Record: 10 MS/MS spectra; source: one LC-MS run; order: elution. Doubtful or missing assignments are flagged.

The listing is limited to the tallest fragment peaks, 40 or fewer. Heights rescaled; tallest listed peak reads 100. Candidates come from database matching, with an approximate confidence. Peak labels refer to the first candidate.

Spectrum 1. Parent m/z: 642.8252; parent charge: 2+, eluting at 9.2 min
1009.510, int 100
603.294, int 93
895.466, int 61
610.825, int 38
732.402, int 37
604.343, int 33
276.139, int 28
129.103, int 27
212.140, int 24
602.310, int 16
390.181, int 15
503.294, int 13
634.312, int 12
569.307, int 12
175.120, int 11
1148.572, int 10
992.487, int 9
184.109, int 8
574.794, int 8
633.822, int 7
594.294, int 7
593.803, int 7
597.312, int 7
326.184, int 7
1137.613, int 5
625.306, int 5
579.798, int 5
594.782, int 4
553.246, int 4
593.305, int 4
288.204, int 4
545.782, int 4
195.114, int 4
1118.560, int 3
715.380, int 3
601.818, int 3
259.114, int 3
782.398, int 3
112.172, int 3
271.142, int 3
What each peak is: 175.120 [y(1) +R], 288.204 [y(2) +I], 503.294 [y(4) +SQ], 604.343 [y(5) +T], 732.402 [y(6) +Q], 895.466 [y(7) +Y], 1009.510 [y(8) +N], 1137.613 [y(9) +K], 569.307 [y(9)^2], 276.139 [b(2) +M(ox)K], 390.181 [b(3) +N], 553.246 [b(4) +Y], 715.380 [y(6)-NH3], 992.487 [y(8)-NH3], 212.140 [b(2)-CH4SO], 259.114 [b(2)-NH3], 326.184 [b(3)-CH4SO], 610.825 [parent-CH4SO^2], 633.822 [parent-H2O^2], 634.312 [parent-NH3^2]
Interpretation: M(ox)KNYQTSQIR
Reliability: very strong, 99%
Runners-up: none in contention
Precursor mass error: +5.2 ppm; Cleavages seen: 8 of 9; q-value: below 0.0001; Precursor neutral mass: 1283.636 Da; Stretches of unproven order: S7-Q8

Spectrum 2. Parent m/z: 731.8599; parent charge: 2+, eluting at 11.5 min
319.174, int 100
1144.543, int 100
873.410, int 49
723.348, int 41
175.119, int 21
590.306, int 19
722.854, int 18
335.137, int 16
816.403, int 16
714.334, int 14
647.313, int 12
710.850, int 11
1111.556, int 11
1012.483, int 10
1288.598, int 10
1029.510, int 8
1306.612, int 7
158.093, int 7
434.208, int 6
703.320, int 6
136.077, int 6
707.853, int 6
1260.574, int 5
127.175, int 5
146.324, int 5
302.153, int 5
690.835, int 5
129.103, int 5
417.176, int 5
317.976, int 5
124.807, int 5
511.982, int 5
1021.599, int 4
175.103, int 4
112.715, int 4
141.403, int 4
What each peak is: 175.119 [y(1) +R], 319.174 [y(3) +GS], 647.313 [y(6) +VND], 873.410 [y(8) +PE], 335.137 [b(3) +GNY], 434.208 [b(4) +V], 590.306 [b(5) +R], 816.403 [b(7) +PE], 1029.510 [b(9) +VN], 1144.543 [b(10) +D], 1288.598 [b(12) +GS], 158.093 [y(1)-NH3], 1111.556 [y(10)-NH3], 417.176 [b(4)-NH3], 1012.483 [b(9)-NH3], 722.854 [parent-H2O^2], 723.348 [parent-NH3^2], 136.077 [Imm-Y]
Interpretation: GNYVRPEVNDGSR
Reliability: very strong, 99%
Runners-up: none in contention
Precursor mass error: +6.3 ppm; Cleavages seen: 7 of 12; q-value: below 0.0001; Precursor neutral mass: 1461.705 Da; Stretches of unproven order: G1-Y3, P6-E7, V8-N9, G11-S12

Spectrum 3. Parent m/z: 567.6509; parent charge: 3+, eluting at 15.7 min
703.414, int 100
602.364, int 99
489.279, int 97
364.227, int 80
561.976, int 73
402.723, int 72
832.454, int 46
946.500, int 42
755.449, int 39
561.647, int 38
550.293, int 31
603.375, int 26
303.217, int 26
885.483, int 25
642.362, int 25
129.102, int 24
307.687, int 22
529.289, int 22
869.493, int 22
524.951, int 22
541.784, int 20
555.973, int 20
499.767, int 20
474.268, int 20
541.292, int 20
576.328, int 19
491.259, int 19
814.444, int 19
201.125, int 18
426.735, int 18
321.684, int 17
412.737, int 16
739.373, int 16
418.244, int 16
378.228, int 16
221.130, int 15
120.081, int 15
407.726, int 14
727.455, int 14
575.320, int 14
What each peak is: 303.217 [y(2) +RK], 418.244 [y(3) +D], 489.279 [y(4) +A], 602.364 [y(5) +L], 703.414 [y(6) +T], 832.454 [y(7) +E], 946.500 [y(8) +N], 642.362 [b(5)], 321.684 [b(5)^2], 755.449 [b(6) +L], 378.228 [b(6)^2], 869.493 [b(7) +N], 499.767 [b(8)^2 +E], 550.293 [b(9)^2 +T], 129.102 [y(1)-H2O], 814.444 [y(7)-H2O], 407.726 [y(7)-H2O^2], 426.735 [b(7)-NH3^2], 491.259 [b(8)-NH3^2], 541.292 [b(9)-H2O^2], 541.784 [b(9)-NH3^2], 727.455 [a(6)], 561.647 [parent-H2O^3], 561.976 [parent-NH3^3]
Interpretation: DRKELLNETLADRK
Reliability: very strong, 99%
Runners-up: none in contention
Precursor mass error: +5.4 ppm; Cleavages seen: 8 of 13; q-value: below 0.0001; Precursor neutral mass: 1699.931 Da; Stretches of unproven order: D1-L5, R13-K14

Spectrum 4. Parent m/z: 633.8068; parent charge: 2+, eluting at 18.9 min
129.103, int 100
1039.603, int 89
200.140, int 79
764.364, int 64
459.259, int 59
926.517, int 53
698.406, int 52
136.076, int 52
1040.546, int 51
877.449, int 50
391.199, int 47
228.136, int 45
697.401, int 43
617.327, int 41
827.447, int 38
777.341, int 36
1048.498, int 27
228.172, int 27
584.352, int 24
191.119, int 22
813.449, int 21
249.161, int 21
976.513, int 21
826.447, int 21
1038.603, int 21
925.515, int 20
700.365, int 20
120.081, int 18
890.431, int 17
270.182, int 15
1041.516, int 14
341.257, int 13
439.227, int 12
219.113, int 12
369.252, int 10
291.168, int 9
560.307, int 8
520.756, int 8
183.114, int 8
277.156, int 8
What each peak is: 777.341 [y(6)], 890.431 [y(7) +L], 1048.498 [y(9) +GT], 219.113 [b(2) +AF], 191.119 [a(2)], 120.081 [Imm-F]
Interpretation: AFGTLSEEEQR
Reliability: strong, 90%
Runners-up: none in contention
Precursor mass error: +8.1 ppm; Cleavages seen: 3 of 10; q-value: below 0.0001; Precursor neutral mass: 1265.599 Da; Stretches of unproven order: A1-F2, G3-T4, S6-R11
Likely also present: VKLVEPNTIPR/2 at m/z 633.39, with 228.172 [b(2)], 341.257 [b(3)], 697.401 [y(6)], 826.447 [y(7)], 925.515 [y(8)]

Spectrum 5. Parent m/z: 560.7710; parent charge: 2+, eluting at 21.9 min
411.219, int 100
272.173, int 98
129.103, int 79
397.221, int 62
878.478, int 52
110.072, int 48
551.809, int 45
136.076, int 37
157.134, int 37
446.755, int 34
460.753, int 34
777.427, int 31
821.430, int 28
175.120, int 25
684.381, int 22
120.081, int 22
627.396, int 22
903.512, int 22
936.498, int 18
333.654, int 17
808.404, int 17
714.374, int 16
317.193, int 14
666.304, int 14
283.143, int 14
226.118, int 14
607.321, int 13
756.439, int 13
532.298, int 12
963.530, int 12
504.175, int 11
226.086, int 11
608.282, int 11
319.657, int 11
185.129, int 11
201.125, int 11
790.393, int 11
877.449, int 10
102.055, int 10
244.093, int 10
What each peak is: 175.120 [y(1) +R], 272.173 [y(2) +P], 714.374 [y(6)], 877.449 [y(7) +Y], 244.093 [b(2) +EN], 226.086 [b(2)-H2O], 504.175 [b(4)-H2O], 102.055 [a(1)], 136.076 [Imm-Y]
Interpretation: ENYDLVDPR
Reliability: very strong, 98%
Runners-up: none in contention
Precursor mass error: +6.9 ppm; Cleavages seen: 4 of 8; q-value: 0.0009; Precursor neutral mass: 1119.527 Da; Stretches of unproven order: E1-N2, D4-D7

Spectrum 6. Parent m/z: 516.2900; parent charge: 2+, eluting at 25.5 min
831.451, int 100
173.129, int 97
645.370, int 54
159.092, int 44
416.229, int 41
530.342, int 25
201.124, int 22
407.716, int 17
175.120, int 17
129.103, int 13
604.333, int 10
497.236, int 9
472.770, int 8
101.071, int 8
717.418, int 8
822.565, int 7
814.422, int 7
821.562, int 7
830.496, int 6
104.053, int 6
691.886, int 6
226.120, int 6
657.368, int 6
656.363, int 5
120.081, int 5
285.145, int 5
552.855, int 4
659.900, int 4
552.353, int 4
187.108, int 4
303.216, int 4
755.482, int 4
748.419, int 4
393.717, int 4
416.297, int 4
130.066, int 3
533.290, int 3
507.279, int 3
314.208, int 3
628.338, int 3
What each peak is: 175.120 [y(1) +R], 303.216 [y(2) +K], 416.297 [y(3) +L], 530.342 [y(4) +N], 645.370 [y(5) +D], 831.451 [y(6) +W], 416.229 [y(6)^2], 472.770 [y(7)^2 +L], 201.124 [b(2) +SL], 628.338 [y(5)-NH3], 814.422 [y(6)-NH3], 407.716 [y(6)-NH3^2], 173.129 [a(2)], 507.279 [parent-H2O^2], 159.092 [Imm-W]
Interpretation: SLWDNLKR
Reliability: very strong, 99%
Runners-up: none in contention
Precursor mass error: +9.2 ppm; Cleavages seen: 7 of 7; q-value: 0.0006; Precursor neutral mass: 1030.565 Da; Stretches of unproven order: none
Likely also present: SLLLAGEVTK/2 at m/z 515.81, with 314.208 [b(3)], 604.333 [y(6)], 717.418 [y(7)], 830.496 [y(8)]

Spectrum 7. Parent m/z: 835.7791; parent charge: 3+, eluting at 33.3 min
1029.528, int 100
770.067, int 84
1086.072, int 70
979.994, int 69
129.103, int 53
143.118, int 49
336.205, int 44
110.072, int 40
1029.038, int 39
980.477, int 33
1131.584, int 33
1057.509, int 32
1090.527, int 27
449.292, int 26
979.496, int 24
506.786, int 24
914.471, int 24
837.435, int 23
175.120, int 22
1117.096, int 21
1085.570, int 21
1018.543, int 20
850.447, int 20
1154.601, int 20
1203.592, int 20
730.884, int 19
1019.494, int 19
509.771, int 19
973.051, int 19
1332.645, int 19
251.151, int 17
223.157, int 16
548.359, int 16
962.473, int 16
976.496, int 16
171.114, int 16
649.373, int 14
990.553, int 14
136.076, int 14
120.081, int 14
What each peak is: 175.120 [y(1) +R], 506.786 [y(9)^2], 979.496 [y(17)^2], 1029.038 [y(18)^2 +V], 1085.570 [y(19)^2 +L], 336.205 [b(3) +VVH], 449.292 [b(4) +L], 548.359 [b(5) +V], 990.553 [b(9)-NH3], 1029.528 [b(19)-H2O^2], 110.072 [Imm-H]
Interpretation: VVHLVMQSLELEDLPDEAGVRR
Reliability: weak, 60%
Runners-up: none in contention
Precursor neutral mass: 2504.315 Da

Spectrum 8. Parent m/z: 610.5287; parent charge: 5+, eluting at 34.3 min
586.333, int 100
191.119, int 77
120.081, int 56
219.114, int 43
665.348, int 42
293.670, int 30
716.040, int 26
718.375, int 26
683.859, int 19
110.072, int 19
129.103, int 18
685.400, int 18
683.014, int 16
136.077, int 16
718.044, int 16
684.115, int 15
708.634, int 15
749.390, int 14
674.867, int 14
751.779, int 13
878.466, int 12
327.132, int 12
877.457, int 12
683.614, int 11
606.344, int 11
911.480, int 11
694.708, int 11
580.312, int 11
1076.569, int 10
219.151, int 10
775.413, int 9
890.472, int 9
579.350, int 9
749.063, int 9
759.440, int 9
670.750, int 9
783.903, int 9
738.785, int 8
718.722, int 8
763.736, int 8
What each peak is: 586.333 [y(5)], 293.670 [y(5)^2], 685.400 [y(6) +V], 606.344 [y(11)^2], 674.867 [y(12)^2 +H], 878.466 [y(15)^2 +FM(ox)L], 1076.569 [y(19)^2], 718.044 [y(19)^3], 763.736 [y(20)^3 +H], 877.457 [y(23)^3 +DLI], 219.114 [b(2) +AF], 191.119 [a(2)], 110.072 [Imm-H], 120.081 [Imm-F], 718.375 [y(19)^3+i]
Interpretation: AFVTDLIHPEAVFM(ox)LHGFGHKVPVQSR
Reliability: strong, 90%
Runners-up: none in contention
Precursor mass error: +8.8 ppm; Cleavages seen: 9 of 26; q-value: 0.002; Precursor neutral mass: 3047.607 Da; Stretches of unproven order: A1-F2, V3-T4, D5-I7, P9-V12, F13-L15, G17-K21, P23-R27

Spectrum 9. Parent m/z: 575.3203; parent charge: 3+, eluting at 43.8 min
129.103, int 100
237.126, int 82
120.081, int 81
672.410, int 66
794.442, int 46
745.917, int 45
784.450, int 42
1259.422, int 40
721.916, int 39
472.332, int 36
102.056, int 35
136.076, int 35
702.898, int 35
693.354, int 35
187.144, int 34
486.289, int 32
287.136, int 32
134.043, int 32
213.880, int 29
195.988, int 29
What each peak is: 472.332 [y(4)], 672.410 [y(6) +AE], 486.289 [y(9)^2 +GEI], 721.916 [y(14)-NH3^2], 237.126 [a(2)], 102.056 [Imm-E], 120.081 [Imm-F], 136.076 [Imm-Y]
Interpretation: TYAFKAAGEIAEAILR
Reliability: weak, 60%
Runners-up: none in contention
Precursor neutral mass: 1722.939 Da

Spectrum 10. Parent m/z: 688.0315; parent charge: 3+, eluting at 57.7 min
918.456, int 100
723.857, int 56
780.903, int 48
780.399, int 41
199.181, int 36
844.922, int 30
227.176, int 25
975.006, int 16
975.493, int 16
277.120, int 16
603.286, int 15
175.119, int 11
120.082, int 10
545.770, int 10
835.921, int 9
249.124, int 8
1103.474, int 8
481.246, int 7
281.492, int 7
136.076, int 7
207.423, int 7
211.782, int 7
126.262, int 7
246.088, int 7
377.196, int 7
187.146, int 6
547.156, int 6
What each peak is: 175.119 [y(1) +R], 377.196 [y(3) +AM], 481.246 [y(8)^2], 545.770 [y(9)^2 +E], 603.286 [y(10)^2 +D], 723.857 [y(13)^2 +AGI], 780.399 [y(14)^2 +L], 844.922 [y(15)^2 +E], 918.456 [y(16)^2 +F], 975.006 [y(17)^2 +L], 227.176 [b(2) +IL], 835.921 [y(15)-H2O^2], 199.181 [a(2)], 249.124 [int FE-CO], 277.120 [int FE], 120.082 [Imm-F], 780.903 [y(14)^2+i]
Interpretation: ILFELAGIDEEVAREAMR
Reliability: very strong, 99%
Runners-up: none in contention
Precursor mass error: +7.8 ppm; Cleavages seen: 10 of 17; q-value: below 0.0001; Precursor neutral mass: 2061.073 Da; Stretches of unproven order: A6-I8, E11-E15, A16-M17

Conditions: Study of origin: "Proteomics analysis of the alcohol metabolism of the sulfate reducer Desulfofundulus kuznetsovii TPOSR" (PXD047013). Sample from Desulfofundulus sp. TPOSR. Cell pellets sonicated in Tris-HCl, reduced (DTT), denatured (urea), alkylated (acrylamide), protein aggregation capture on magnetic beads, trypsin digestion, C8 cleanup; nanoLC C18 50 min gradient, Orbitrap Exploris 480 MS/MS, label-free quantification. The enzyme used for digestion was trypsin. The peptide ions were fragmented by HCD; the mass spectrometer was Orbitrap Exploris 480.